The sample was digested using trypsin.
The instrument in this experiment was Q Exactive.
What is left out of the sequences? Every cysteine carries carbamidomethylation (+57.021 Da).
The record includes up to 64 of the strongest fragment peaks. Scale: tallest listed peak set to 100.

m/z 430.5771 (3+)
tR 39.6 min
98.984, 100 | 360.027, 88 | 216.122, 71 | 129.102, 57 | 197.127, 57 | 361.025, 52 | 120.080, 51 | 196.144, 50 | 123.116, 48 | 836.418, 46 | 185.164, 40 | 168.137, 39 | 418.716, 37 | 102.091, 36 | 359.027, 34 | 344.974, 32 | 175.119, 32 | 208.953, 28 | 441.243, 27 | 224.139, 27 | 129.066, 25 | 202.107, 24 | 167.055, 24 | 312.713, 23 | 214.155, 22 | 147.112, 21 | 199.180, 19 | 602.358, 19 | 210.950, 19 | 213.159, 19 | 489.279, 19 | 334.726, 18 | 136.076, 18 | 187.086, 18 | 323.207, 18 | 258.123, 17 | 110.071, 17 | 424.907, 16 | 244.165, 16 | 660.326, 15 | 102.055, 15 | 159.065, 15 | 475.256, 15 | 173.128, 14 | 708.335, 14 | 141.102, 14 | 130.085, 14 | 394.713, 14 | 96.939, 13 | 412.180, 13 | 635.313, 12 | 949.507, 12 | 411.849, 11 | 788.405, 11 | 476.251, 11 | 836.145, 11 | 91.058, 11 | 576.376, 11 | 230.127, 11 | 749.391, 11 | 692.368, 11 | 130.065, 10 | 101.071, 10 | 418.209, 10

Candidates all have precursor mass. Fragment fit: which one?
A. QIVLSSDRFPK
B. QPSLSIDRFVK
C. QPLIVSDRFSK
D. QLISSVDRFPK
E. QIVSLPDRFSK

Answer: A
Matched b and y ions per candidate: 7 for A, 2 for B, 1 for C, 2 for D and 4 for E.

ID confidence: 99%
Annotated peaks: y1 = 147.11 | y2 = 244.17 | y6 = 749.39 | y7 = 836.42 | y7++ = 418.72 | y8 = 949.51 | y8++ = 475.26 | y1-H2O = 129.10 | y1-NH3 = 130.09 | b2-H2O = 224.14 | b3-H2O = 323.21 | b8-H2O++ = 441.24 | a1 = 101.07 | a2 = 214.16 | imm F = 120.08